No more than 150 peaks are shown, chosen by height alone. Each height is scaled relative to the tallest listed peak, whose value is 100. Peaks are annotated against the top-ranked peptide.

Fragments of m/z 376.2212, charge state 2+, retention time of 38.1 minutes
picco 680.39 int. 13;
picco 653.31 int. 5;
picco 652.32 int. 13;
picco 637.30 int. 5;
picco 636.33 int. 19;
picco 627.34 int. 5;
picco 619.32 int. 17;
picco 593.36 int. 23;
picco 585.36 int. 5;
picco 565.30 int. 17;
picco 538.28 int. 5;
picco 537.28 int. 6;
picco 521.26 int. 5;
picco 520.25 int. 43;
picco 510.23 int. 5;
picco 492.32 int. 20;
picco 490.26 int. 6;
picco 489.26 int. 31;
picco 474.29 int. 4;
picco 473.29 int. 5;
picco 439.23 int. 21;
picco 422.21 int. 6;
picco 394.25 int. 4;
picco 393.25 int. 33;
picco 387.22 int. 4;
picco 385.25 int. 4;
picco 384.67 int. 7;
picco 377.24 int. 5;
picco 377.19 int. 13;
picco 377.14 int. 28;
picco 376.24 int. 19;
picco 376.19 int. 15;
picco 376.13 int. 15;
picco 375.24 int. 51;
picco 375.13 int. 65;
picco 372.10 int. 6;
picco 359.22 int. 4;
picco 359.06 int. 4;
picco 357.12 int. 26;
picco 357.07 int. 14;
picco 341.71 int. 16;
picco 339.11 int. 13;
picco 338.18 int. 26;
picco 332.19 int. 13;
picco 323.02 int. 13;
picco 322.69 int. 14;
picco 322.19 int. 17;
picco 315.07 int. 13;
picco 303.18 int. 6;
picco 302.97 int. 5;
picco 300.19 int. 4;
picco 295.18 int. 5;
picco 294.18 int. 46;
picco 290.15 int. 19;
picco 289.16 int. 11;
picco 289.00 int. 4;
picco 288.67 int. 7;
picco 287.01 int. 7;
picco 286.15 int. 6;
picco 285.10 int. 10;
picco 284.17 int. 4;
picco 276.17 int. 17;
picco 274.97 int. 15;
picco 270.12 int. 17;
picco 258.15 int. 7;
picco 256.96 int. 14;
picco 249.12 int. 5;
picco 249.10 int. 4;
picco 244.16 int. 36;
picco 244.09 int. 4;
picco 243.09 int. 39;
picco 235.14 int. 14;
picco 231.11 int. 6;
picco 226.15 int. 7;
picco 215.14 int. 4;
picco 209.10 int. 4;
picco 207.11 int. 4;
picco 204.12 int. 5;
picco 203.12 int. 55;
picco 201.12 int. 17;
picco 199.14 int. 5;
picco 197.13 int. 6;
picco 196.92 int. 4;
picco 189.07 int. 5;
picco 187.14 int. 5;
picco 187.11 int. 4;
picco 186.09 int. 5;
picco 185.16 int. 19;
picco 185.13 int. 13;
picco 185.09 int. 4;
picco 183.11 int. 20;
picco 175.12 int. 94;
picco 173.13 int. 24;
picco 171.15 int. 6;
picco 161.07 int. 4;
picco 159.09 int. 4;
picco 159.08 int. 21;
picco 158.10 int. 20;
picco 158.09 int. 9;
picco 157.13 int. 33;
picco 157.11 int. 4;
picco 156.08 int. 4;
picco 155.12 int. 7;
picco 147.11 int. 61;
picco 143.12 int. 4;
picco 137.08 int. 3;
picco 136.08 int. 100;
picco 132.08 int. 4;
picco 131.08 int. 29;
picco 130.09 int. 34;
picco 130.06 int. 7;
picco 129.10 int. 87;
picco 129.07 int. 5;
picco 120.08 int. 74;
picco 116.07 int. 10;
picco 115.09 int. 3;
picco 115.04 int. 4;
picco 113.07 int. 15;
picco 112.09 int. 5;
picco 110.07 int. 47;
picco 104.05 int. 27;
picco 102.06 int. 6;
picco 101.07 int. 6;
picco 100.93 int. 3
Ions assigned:
m/z 147.11: y1 +K
m/z 294.18: y2 +F
m/z 393.25: y3 +V
m/z 492.32: y4 +V
m/z 593.36: y5 +T
m/z 680.39: y6 +S
m/z 159.08: b2 +AS
m/z 129.10: y1-H2O
m/z 130.09: y1-NH3
m/z 375.24: y3-H2O
m/z 332.19: y6-NH3++
m/z 131.08: a2
m/z 300.19: int(TVV)
m/z 387.22: int(STVV)
m/z 120.08: imm. F
m/z 295.18: y2 M+1
m/z 394.25: y3 M+1
Call: ASTVVFK, 99%
Mods: none
Chemical formula: C35H58N8O10
Mass error: +0.3 ppm
Backbone bonds with an ion: 6 of 6
Measured neutral mass: 750.428 Da
Order not shown by the fragments: none

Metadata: Proteolysis: trypsin. Acquired on Q Exactive HF with HCD.